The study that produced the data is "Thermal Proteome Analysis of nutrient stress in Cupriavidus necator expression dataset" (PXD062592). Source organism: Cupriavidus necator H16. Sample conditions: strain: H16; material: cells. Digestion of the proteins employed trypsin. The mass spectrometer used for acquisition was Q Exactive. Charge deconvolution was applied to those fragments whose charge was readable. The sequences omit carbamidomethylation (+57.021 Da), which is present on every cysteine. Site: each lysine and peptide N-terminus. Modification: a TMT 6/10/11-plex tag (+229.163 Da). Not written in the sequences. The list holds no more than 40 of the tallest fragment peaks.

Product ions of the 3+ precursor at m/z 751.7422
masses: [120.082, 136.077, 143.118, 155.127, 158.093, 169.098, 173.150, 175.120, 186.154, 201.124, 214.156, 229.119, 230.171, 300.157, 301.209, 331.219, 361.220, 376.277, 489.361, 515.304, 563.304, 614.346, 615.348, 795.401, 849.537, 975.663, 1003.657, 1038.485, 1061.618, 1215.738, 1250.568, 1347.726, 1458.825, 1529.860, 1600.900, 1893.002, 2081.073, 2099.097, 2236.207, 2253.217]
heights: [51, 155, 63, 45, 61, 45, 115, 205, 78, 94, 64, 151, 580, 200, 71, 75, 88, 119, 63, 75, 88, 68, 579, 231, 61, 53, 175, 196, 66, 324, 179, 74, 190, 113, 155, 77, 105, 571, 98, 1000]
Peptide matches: {"TTLTKPDQDAAYESVR": "confident"}
Molecular formula: C92[13C]8H163N23[15N]2O33 | Calculated monoisotopic mass: 2252.2054 Da | Share of listed intensity explained: 57% | Backbone bonds with an ion: 8 of 15 | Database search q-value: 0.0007 | Measured neutral mass: 2252.205 Da | Peptide ends: one end was not made by the enzyme | Residues the ladder does not order: T2-K5, P6-D7, Q8-D9, Y12-E13, S14-V15
Fragment matches: imm. Y (136.077) | y1-NH3+ (158.093) | y1+ (175.120) | cleaved tag (230.171) | b1+ (331.219) | y3+ (361.220) | y7+ (795.401) | a5+ (975.663) | b5+ (1003.657) | y9+ (1038.485) | b7+ (1215.738) | y11+ (1250.568) | b9+ (1458.825) | b10+ (1529.860) | b11+ (1600.900) | b13+ (1893.002) | parent+ (2253.217)